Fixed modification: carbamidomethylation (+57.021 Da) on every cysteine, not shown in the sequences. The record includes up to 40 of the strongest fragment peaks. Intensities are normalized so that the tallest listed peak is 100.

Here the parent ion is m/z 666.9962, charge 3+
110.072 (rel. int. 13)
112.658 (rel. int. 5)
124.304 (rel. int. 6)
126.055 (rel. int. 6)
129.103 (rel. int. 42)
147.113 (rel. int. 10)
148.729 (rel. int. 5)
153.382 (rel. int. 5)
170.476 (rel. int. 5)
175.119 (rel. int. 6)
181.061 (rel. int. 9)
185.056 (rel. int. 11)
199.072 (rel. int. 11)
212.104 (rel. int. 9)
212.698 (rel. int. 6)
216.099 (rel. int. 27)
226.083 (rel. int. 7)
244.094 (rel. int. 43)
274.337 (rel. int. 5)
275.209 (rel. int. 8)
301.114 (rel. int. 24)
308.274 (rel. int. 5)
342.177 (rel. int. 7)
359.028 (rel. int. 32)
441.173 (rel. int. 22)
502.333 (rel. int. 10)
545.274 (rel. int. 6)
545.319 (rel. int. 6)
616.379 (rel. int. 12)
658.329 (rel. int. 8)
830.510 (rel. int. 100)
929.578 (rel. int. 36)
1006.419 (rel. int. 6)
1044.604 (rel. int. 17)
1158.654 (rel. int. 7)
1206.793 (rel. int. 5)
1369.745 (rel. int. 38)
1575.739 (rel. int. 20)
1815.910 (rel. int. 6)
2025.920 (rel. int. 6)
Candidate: NEGVDDPNNDVTLNNIKK (confidence 99%)
Molecular formula: C82H135N25O33; Calculated monoisotopic mass: 1997.9654 Da; Explained intensity: 69%; Protein match: Dynamin N-terminal domain-containing protein (A0A913XXL3)
Labelled peaks: 129.103: y1-H2O | 147.113: y1 | 212.104: int(PN) | 216.099: a2 | 226.083: b2-H2O | 244.094: b2 | 275.209: y2 | 301.114: b3 | 342.177: int(LNN) | 441.173: int(DPNN) | 502.333: y4 | 616.379: y5 | 830.510: y7 | 929.578: y8 | 1044.604: y9 | 1158.654: y10 | 1369.745: y12

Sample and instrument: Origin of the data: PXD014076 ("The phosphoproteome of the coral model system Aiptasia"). organism=Exaiptasia diaphana. Phosphoproteomics of the sea anemone Aiptasia comparing aposymbiotic (symbiont-free) and symbiotic anemones. Urea lysis, FASP trypsin/Lys-C digestion, high pH reversed-phase fractionation, TiO2 phosphopeptide enrichment, nanoLC on C18 with Q Exactive HF (DDA) or Orbitrap Fusion Lumos (DIA). Sample details: material: whole anemones; extract: TiO2 phosphopeptide enrichment after high pH fractionation. Cleavage enzyme: trypsin. Processing: isotope clusters collapsed and converted to charge 1; other peaks left as measured.